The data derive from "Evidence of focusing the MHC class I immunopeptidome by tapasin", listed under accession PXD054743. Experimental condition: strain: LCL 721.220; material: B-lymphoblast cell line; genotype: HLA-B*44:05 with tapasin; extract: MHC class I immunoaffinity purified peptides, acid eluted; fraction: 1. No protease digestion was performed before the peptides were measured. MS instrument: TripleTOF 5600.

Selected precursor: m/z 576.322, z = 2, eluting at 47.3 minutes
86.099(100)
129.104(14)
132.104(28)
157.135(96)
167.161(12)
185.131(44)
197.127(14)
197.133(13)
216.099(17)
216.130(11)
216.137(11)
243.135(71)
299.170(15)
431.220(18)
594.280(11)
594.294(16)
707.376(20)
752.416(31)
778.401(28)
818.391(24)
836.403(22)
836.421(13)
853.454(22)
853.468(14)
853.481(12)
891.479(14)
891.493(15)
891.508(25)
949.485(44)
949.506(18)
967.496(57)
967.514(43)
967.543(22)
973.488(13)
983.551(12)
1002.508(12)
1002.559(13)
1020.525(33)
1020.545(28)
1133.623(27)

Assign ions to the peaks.
ion	m/z
y1 +L	132.10
y6	752.42
y7 +T	853.47
y8 +N	967.51
b2 +AL	185.13
b3 +N	299.17
b7	778.40
b8 +L	891.49
b9 +E	1020.55
y2-H2O	243.14
y8-H2O	949.51
b9-H2O	1002.51
a2	157.14
internal NT	216.10
immonium L/I	86.10

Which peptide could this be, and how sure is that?
ALNTSKYLEL
Reliability: 99%